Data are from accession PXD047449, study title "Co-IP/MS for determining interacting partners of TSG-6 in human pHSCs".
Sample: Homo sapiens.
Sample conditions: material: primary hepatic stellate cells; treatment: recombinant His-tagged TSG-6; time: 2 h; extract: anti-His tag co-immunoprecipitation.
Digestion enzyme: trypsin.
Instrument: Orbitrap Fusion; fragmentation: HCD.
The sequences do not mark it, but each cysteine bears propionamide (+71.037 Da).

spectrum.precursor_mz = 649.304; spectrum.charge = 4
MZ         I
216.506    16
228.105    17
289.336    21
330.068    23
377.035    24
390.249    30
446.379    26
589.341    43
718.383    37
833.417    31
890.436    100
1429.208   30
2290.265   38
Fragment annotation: 390.249 y3 +SKR, 589.341 y5 +AQ, 718.383 y6 +E, 833.417 y7 +D, 890.436 y8 +G
Leading candidate: HQGVMVGMGQKDCYVGDEAQSKR
Match confidence: tentative
Not ruled out: -